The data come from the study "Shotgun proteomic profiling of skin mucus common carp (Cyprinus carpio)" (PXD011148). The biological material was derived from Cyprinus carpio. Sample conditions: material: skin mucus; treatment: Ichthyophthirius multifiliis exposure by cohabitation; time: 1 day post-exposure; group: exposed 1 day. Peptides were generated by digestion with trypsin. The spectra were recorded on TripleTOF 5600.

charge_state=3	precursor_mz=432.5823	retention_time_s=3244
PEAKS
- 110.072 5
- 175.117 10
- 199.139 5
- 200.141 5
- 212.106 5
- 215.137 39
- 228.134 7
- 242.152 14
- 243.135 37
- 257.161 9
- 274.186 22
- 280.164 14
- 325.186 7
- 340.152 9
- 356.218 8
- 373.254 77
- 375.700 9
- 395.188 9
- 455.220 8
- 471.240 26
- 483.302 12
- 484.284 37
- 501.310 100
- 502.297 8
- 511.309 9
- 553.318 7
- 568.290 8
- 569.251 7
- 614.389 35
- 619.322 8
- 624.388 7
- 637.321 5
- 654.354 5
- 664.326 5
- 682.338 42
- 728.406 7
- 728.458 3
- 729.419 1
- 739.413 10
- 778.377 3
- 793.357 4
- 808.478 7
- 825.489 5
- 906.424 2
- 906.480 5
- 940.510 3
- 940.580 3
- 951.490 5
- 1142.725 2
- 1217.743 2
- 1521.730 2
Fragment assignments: 175.117 y(1) +R; 940.510 y(8); 243.135 b(2) +LE; 356.218 b(3) +L; 484.284 b(4) +Q; 553.318 y(5)-H2O; 215.137 a(2)
Sequence: LELQQLELGPR
ID confidence: leaning, 80%
Precursor neutral mass: 1294.725 Da